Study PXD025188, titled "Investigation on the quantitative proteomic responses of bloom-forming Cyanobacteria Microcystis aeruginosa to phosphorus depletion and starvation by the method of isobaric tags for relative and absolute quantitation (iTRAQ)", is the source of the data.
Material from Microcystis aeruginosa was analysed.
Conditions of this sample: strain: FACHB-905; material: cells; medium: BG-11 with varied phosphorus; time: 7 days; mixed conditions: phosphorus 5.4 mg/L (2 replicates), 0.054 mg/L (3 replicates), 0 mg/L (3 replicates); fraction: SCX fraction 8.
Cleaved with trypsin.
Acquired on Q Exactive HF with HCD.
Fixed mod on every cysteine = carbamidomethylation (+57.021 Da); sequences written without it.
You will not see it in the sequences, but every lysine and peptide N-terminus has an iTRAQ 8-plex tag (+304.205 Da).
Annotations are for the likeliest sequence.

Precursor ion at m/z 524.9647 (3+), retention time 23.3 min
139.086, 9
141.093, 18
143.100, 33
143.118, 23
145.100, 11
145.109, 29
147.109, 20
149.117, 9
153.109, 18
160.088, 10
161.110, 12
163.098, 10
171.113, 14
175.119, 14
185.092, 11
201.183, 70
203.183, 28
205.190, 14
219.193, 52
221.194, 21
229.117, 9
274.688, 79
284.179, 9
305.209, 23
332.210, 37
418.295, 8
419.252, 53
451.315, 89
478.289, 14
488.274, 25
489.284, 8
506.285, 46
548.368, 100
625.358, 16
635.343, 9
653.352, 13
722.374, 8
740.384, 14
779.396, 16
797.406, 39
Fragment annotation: y1 +K at 451.315; y2 +P at 548.368; y2^2+ at 274.688; b1 +N at 419.252; b2 +S at 506.285; b3 +F at 653.352; b4 +S at 740.384; b5 +G at 797.406; b2-18 at 488.274; b3-18 at 635.343; b4-18 at 722.374; b5-18 at 779.396; a2 at 478.289; a3 at 625.358; internal GI-28 at 143.118; internal GI at 171.113; internal ID at 229.117; cleaved tag at 305.209
Top candidate: NSFSGIDPK
Probability: 99%
Mods: only the fixed ones
Theoretical neutral mass: 1571.8769 Da
Intensity explained: 57%
Bonds covered: 7 of 8
Precursor neutral mass: 1571.872 Da
Termini: one end was not made by the enzyme
Order not fixed by the main ion series: I6-D7